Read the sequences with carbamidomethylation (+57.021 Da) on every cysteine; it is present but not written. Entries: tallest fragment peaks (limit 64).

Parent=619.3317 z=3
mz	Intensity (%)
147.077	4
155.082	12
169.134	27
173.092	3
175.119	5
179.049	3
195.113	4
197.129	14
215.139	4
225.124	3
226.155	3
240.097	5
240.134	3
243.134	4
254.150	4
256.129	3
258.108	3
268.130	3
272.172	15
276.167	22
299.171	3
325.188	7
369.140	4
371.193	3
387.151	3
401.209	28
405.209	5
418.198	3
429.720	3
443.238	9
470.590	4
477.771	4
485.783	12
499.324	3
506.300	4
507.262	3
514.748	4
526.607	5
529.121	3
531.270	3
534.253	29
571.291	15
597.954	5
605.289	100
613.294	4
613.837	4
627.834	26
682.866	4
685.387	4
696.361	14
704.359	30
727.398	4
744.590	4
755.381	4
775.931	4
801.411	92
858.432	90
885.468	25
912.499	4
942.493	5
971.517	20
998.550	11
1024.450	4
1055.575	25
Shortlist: {"KKELEEQLGPVAEETR": "99%"}
Modified residues: none
Precursor error: +2.5 ppm
Bond coverage: 10 of 15
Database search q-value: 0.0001
Source protein: Apolipoprotein E (Apoe, P08226)
Protein positions: 85-100
Measured neutral mass: 1854.973 Da
Residues whose order the peaks leave open: K1-L4, E5-Q7
Peak assignments:
175.119  y(1)
276.167  y(2)
405.209  y(3)
534.253  y(4)
605.289  y(5)
704.359  y(6)
801.411  y(7)
401.209  y(7)^2
858.432  y(8)
429.720  y(8)^2
971.517  y(9)
499.324  b(4)
885.468  b(7)
443.238  b(7)^2
998.550  b(8)
1055.575  b(9)
155.082  internal GP
169.134  internal PV-CO
197.129  internal PV
215.139  internal EL-CO
225.124  internal EL-H2O
240.097  internal EQ-H2O
243.134  internal EL
254.150  internal GPV
258.108  internal EQ
299.171  internal QLG
325.188  internal GPVA
369.140  internal EEQ-H2O
371.193  internal EQL
387.151  internal EEQ

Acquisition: Protease treatment was omitted before the peptides were measured. The instrument in this experiment was Q Exactive.